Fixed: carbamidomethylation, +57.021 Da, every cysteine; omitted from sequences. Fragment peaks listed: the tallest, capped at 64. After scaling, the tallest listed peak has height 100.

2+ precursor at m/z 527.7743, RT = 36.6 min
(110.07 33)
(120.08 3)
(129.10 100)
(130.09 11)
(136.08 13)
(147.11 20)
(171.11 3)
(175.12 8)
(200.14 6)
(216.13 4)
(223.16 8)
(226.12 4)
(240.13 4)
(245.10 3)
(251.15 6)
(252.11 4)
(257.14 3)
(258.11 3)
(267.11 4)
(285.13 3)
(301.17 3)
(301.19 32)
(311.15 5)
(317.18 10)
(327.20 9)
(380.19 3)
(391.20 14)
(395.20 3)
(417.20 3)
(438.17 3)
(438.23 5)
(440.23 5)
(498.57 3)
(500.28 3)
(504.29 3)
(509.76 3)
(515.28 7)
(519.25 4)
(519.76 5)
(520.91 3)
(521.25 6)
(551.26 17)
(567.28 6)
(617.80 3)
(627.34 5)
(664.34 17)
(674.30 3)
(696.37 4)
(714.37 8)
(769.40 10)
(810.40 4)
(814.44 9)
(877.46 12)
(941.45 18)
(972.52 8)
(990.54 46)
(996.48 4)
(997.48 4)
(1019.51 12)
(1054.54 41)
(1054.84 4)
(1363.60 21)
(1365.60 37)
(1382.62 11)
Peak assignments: 147.11 (y1); 391.20 (y3); 504.29 (y4); 769.40 (y6); 941.45 (y8); 171.11 (b2); 551.26 (b5); 664.34 (b6); 129.10 (y1-H2O); 130.09 (y1-NH3); 327.20 (y3-CH4SO); 877.46 (y8-CH4SO); 1054.54 (prec); 438.17 (internal GDHQ); 110.07 (imm(H))
Sequence: IGDHQLPM[Oxidation]K
Reliability: 90%
Lower-ranked matches: none found
Error: +6.0 ppm
Share of listed intensity explained: 46%
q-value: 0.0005
Stretches of unproven order: H4-Q5, P7-M8

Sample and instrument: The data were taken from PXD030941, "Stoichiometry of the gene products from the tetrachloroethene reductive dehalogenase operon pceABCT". Digestion protease: trypsin. Instrument for these spectra: Orbitrap Exploris 480.